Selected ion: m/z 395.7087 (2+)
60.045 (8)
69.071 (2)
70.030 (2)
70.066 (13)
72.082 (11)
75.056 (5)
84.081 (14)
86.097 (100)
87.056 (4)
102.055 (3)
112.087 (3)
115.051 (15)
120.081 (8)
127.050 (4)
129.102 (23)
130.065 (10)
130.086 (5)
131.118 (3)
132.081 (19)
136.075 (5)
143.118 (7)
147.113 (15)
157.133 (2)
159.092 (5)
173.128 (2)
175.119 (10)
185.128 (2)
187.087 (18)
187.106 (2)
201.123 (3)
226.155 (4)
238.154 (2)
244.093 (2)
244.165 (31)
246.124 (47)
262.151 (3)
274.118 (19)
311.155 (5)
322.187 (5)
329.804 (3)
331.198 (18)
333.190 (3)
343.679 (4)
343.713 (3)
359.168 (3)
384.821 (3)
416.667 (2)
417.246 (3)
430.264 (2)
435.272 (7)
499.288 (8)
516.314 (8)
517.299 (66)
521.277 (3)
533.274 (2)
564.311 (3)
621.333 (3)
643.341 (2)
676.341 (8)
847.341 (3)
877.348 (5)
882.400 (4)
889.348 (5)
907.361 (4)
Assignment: SWSVSPK
Probability correct: 99%
Alternatives: -
Modifications: none
Molecular formula: C36H55N9O11
Monoisotopic mass: 789.4021 Da
Precursor mass error: +0.9 ppm
Share of listed intensity explained: 48%
Backbone bonds with an ion: 5 of 6
Protein match: GlcNAc-PI de-N-acetylase (SAMN05444388_11021, A0A1M5SIW9)
Protein positions: 546-552
Organism: Flavobacterium johnsoniae
Labelled peaks:
mz,ion
60.045,a1
70.066,imm(P)
72.082,imm(V)
84.081,imm(K-NH3)
129.102,y1-H2O
130.086,y1-NH3
147.113,y1
159.092,imm(W)
187.106,int(SV)
226.155,y2-H2O
244.165,y2
246.124,a2
274.118,b2
331.198,y3
343.679,y6-NH3(2+)
430.264,y4
499.288,y5-H2O
517.299,y5

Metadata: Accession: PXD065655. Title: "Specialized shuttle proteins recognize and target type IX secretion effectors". Sampled organism(s): Flavobacterium johnsoniae. Conditions of this sample: strain: CJ1827 (streptomycin-resistant derivative of ATCC 17061); material: cell lysate; medium: Casitone Yeast Extract (CYE); extract: anti-GFP co-immunoprecipitation after DSSO cross-linking. The proteins underwent trypsin digestion. Instrument = Q Exactive Plus. These are deconvoluted peaks, so an ion of higher charge, the precursor included, can appear at its 1+ m/z.